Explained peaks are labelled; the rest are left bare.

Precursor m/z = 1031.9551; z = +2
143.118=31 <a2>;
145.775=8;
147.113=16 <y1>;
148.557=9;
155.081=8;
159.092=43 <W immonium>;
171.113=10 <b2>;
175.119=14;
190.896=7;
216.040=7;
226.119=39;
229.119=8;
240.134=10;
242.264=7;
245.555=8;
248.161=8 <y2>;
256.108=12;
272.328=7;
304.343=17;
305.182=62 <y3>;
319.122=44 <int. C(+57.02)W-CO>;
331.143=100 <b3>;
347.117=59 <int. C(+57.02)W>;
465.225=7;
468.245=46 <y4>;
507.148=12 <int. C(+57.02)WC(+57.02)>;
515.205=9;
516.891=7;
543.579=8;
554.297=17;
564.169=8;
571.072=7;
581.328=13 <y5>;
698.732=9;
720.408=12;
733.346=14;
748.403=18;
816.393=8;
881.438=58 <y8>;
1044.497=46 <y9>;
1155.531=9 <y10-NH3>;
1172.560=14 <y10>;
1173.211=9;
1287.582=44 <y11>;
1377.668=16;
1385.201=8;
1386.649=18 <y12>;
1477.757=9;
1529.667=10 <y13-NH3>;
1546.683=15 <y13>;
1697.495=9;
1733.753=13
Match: GIC(+57.02)WC(+57.02)VDQYGNELYGTK
Assignment confidence: 99%
Mods: carbamidomethylation on C3 and carbamidomethylation on C5
Formula: C90H131N23O29S2
Error: +1.6 ppm
Intensity explained: 65%
Backbone bonds with an ion: 13 of 16
Order not shown by the fragments: G1-I2, G10-E12

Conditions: The proteins underwent trypsin digestion. Instrument = Q Exactive.